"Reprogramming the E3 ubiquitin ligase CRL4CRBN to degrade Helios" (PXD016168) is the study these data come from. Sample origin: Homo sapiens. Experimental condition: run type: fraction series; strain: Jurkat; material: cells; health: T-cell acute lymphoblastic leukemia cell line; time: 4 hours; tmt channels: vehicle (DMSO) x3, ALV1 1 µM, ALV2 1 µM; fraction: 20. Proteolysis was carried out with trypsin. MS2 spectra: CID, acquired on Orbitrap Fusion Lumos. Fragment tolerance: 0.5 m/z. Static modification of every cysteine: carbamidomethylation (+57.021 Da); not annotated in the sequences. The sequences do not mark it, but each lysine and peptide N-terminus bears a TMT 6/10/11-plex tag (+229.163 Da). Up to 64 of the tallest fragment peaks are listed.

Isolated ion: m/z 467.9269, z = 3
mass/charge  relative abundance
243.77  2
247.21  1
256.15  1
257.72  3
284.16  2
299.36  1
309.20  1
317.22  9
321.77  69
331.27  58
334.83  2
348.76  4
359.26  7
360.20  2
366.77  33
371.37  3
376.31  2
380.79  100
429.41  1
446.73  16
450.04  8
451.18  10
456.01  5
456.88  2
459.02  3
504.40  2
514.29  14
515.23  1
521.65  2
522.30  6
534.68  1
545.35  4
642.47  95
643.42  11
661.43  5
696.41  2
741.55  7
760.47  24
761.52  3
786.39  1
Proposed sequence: M[+15.9949]HFVPWLAR, probability 99%
Mods: oxidation on M1; Precursor error: -0.1 ppm; Source protein: Large ribosomal subunit protein mL37 (MRPL37, Q9BZE1); Location: 64-72; Protein's organism: Homo sapiens; Residues whose order the peaks leave open: M1-H2, L7-R9
Peak annotations:
y3	359.26
y4	545.35
y5	642.47
y5^2	321.77
y6	741.55
y6^2	371.37
b2	514.29
b2^2	257.72
b3	661.43
b3^2	331.27
b4	760.47
b4^2	380.79
b6^2	522.30
y3 isotope	360.20
b2 isotope	515.23
b4 isotope	761.52